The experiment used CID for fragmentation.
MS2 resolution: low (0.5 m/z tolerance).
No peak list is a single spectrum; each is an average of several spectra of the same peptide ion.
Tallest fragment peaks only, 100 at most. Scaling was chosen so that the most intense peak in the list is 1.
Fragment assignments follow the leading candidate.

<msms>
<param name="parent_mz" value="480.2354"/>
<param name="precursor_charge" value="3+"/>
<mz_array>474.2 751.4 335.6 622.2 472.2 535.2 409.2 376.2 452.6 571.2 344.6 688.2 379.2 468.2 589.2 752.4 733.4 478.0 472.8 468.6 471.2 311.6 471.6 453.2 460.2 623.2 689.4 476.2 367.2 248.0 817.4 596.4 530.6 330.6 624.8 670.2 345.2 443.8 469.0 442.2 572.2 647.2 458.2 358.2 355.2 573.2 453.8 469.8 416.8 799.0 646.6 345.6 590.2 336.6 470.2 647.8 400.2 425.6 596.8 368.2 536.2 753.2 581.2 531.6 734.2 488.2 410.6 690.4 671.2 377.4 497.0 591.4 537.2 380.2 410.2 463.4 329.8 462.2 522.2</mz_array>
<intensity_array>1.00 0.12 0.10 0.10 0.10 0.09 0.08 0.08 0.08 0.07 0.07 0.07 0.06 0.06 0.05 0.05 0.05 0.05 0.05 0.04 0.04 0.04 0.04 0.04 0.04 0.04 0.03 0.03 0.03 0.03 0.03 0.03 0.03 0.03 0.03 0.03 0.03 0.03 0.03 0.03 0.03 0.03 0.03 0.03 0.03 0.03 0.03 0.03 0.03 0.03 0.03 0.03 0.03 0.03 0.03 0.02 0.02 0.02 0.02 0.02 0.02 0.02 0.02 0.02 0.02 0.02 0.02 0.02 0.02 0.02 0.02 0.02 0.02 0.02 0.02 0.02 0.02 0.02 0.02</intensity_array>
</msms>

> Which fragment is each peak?
248.0 -> y2; 379.2 -> y3; 535.2 -> y5; 622.2 -> y6; 751.4 -> y7; 488.2 -> b4; 589.2 -> b5; 688.2 -> b6; 335.6 -> b6-H2O++; 472.2 -> b9-H2O++; 474.2 -> precursor-H2O+++; 380.2 -> y3 isotope; 536.2 -> y5 isotope; 623.2 -> y6 isotope; 752.4 -> y7 isotope

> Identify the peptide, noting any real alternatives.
{"VC[+57.0215]VETVESGVMTK": "near certain"}

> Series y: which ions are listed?
y2, y3, y5, y6 and y7.